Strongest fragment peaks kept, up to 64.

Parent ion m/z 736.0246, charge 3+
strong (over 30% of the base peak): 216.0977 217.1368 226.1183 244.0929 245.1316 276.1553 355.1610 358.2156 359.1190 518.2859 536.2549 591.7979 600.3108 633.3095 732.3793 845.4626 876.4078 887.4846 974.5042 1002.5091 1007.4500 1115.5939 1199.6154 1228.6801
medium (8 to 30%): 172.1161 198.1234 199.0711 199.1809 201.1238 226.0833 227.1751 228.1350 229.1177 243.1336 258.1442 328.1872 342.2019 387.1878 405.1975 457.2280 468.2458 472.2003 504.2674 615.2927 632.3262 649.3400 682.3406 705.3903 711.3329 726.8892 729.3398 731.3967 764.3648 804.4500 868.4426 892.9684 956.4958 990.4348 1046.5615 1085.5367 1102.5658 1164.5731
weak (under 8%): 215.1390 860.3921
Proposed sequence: NEDLKEFMPQEIVDLEEK
Chance of being right: 99%
Also possible: n/a
Modified residues: none | Formula: C96H152N22O35S | Calculated mass: 2205.0511 Da | Bond coverage: 14 of 17 | Protein: Ferredoxin oxidoreductase beta subunit (forB1, O67255) | Position in protein: 9-26 | Observed mass: 2205.052 Da | Specificity: one end was not made by the enzyme
Assigned peaks:
  974.5042 y_8
  732.3793 y_6
  600.3108 y_10 2+
  226.1183 PQ internal
  1007.4500 b_8
  1199.6154 y_10
  845.4626 y_7
  633.3095 y_5
  355.1610 PQE internal
  876.4078 b_7
  276.1553 y_2
  244.0929 b_2
  536.2549 KEFM internal
  518.2859 y_4
  591.7979 y_10-NH3 2+
  359.1190 b_3
  216.0977 a_2
  258.1442 y_2-H2O
  1102.5658 y_9
  226.0833 b_2-H2O
  1085.5367 y_9-NH3
  729.3398 b_6
  468.2458 PQEI internal
  243.1336 EI internal
  472.2003 b_4
  405.1975 y_3
  387.1878 y_3-H2O
  229.1177 DL internal
  682.3406 PQEIVD internal
  956.4958 y_8-H2O
  457.2280 EIVD internal
  201.1238 DL-CO internal
  198.1234 PQ-CO internal
  711.3329 b_6-H2O
  328.1872 IVD internal
  615.2927 y_5-H2O
  342.2019 EIV internal
  215.1390 EI-CO internal

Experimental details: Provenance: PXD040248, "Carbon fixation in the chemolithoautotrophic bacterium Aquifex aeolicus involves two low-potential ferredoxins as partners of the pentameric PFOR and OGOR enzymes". Biological source: Aquifex aeolicus. Experimental condition: strain: VF5; material: cells; medium: SME mineral medium with thiosulfate under H2/CO2; time: late exponential phase; extract: total protein extract (5% SDS), S-Trap digestion. The digest was prepared with trypsin. Setup: Q Exactive, HCD.